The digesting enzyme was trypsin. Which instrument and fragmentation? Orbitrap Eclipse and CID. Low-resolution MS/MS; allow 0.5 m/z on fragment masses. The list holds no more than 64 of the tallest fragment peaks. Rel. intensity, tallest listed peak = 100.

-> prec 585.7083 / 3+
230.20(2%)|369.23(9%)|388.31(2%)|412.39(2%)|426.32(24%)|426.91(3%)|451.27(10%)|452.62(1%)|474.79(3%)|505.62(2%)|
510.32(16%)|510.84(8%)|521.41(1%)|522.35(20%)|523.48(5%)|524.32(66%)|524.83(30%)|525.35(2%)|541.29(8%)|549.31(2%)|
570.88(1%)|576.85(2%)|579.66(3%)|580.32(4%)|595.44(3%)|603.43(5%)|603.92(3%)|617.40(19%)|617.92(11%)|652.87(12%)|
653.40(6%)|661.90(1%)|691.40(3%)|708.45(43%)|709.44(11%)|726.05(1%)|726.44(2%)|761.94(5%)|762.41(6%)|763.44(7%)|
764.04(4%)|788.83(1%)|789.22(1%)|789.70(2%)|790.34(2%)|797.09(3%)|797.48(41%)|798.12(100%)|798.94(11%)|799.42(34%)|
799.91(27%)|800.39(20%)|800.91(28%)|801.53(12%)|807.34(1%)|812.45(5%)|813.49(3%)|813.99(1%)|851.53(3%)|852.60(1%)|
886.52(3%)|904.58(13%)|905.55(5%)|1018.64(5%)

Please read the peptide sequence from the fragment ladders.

The precursor has m/z 585.7083 and charge 3+, which gives a neutral mass of 1754.103 Da.

y ions read from the C-terminal end; the starting point is water plus a proton (19.018):
y1 451.27: +432.25 = K(+304.21)
y2 522.35: +71.08 = A
y3 708.45: +186.10 = W
y5 904.58: +196.13 = a gap that fits P + V (order open)
y6 1018.64: +114.06 = N
How far from the last y ion to MH+? 736.47 = K(+304.21) with the terminal +304.21

What the steps support is (+304.21)-K(+304.21)N<196.13>WAK(+304.21); they leave the rest open.

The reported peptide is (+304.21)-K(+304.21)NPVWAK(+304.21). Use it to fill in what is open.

PV weighs 196.121, for the gap of 196.13.
The whole peptide comes to 1754.102 Da, against 1754.103 measured.

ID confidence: high, 99%
Matched peaks: 524.32 (b4++), 708.45 (y3), 426.32 (b2++), 522.35 (y2), 617.40 (b5++), 904.58 (y5), 652.87 (b6++), 451.27 (y1), 369.23 (b1++), 1018.64 (y6), 905.55 (y5 13C), 523.48 (y2 13C), 851.53 (b2), 474.79 (b3++), 691.40 (y3-NH3), 852.60 (b2 13C)